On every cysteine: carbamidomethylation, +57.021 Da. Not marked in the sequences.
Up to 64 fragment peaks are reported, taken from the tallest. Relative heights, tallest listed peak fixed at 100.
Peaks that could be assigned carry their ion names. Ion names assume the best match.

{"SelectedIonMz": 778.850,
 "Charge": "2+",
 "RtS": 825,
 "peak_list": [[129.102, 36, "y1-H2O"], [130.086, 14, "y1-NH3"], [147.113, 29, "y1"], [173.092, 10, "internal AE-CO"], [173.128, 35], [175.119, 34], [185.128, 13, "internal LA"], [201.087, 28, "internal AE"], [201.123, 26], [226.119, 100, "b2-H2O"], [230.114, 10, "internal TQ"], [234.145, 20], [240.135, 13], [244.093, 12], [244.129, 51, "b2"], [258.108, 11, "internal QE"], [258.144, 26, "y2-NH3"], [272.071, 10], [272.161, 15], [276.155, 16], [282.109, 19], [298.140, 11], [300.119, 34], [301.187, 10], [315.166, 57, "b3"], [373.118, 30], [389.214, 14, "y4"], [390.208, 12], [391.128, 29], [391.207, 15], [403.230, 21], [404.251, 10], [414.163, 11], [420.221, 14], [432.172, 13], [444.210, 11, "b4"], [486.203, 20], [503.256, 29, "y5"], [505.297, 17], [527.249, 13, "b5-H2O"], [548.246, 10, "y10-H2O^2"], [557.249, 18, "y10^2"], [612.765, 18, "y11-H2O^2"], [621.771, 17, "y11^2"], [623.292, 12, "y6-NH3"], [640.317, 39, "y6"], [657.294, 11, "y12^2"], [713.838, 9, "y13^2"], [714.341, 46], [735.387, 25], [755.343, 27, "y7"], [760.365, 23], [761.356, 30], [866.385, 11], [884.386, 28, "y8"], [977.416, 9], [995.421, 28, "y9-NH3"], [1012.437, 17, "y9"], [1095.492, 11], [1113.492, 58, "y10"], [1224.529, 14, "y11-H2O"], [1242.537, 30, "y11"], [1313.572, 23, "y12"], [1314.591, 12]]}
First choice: [+43.0058]-SLAETQEDHNGGQK [very high]
Modifications: carbamylation on the N-terminus | Theoretical neutral mass: 1555.6863 Da | Backbone bonds with an ion: 11 of 13 | Protein: Integrin beta-2 (ITGB2, P05107) | Location: 83-96 | Organism: Homo sapiens | Order taken from the database: G11-Q13

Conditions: The sample was obtained from Homo sapiens. Sample conditions: clinical group: histologically normal; time: adult; material: monocytes; extract: basic reversed-phase peptide fractionation; method: basic reversed-phase fractionation, LTQ Orbitrap Elite; fraction: 05. The peptide ions were fragmented by HCD.